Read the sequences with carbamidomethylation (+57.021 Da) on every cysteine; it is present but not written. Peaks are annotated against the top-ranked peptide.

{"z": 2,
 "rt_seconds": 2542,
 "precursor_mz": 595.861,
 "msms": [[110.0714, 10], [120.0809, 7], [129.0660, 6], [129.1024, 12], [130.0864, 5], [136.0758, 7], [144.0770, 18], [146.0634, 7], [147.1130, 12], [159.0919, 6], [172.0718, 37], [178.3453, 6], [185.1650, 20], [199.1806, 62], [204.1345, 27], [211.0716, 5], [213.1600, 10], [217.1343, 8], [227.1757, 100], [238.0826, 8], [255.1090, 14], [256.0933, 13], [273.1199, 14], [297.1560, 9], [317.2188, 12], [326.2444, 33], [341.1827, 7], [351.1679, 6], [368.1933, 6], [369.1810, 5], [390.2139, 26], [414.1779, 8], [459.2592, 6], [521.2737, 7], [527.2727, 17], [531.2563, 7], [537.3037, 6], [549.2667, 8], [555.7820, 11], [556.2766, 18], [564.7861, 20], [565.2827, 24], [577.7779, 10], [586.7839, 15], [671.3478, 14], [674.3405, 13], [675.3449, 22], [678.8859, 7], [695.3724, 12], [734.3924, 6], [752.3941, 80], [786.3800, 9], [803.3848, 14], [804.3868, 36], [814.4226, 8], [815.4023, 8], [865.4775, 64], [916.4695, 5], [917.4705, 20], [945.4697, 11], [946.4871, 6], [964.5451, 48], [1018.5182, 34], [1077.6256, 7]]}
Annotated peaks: y1-H2O (129.1024), y1-NH3 (130.0864), imm. Y (136.0758), y1 (147.1130), internal LV-CO (185.1650), a2 (199.1806), y2 (204.1345), internal LV (213.1600), b2 (227.1757), internal GGTG (273.1199), y3 (317.2188), b3 (326.2444), y5 (537.3037), y7 (695.3724), y8 (752.3941), y9 (865.4775), y10 (964.5451), y11 (1077.6256)
Interpretation: ILVIGGTGYIGK
Confidence: almost certain
Other candidates: none in contention
Modified residues: none; Formula: C56H95N13O15; Monoisotopic mass: 1189.7071 Da; Share of listed intensity explained: 48%; Bond coverage: 9 of 11; Measured neutral mass: 1189.707 Da; Order not fixed by the main ion series: G6-T7, G8-Y9

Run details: The sample material stems from Arabidopsis thaliana. Sample conditions: material: whole seedlings; time: 11 days old. The digestion used trypsin. Mass spectrometer: Orbitrap Fusion Lumos. Fragmentation method: HCD.